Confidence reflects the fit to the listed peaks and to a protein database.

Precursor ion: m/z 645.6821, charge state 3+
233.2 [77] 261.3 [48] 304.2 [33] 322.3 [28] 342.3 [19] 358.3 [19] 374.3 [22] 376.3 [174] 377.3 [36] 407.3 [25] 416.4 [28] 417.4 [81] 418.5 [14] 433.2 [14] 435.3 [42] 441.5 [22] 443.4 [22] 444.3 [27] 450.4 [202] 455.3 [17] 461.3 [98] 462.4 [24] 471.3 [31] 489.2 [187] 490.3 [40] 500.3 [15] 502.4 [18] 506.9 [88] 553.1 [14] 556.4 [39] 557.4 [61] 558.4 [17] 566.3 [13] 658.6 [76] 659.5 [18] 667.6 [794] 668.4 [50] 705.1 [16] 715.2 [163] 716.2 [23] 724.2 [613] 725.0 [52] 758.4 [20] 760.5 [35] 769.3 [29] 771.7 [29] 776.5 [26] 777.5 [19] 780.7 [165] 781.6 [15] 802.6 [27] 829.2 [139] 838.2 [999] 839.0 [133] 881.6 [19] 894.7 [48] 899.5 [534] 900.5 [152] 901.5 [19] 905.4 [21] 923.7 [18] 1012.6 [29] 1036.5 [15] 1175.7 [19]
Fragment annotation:
- a2, 233.2
- b2, 261.3
- b3, 376.3
- b3 isotope, 377.3
- y8++, 450.4
- a4, 461.3
- b4-H2O, 471.3
- b4, 489.2
- y9++, 506.9
- y12++, 667.6
- y13++, 724.2
- b7, 760.5
- y14++, 780.7
- y7, 802.6
- y15-H2O++, 829.2
- y15++, 838.2
- y16++, 894.7
- y8, 899.5
- y8 isotope, 900.5
- b8-H2O, 905.4
- y9, 1012.6
- y10, 1175.7
Best match: FLDILGTYIPSPKGNDK[Carbamidomethyl]
Confidence in the match: very weak, 25%
Not ruled out: FLDILGTYIPSPKGND[Carbamidomethyl]K [very weak, 25%]; FLDILGTYIPSPK[Carbamidomethyl]GNDK [very weak, 15%]; something else [very weak, 35%]
The site of the modification is ambiguous.
Observed mass: 1934.024 Da

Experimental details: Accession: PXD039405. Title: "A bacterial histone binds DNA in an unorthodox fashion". Sample details: organism: Bdellovibrio bacteriovorus; material: cells; extract: sucrose gradient top fraction (soluble cytosolic proteins); method: LTQ Orbitrap Velos, CID, 120 min stepped gradient. Digestion enzyme: trypsin. Precursor fragmentation: CID. Fragments were measured at unit resolution, so match them within 0.5 m/z.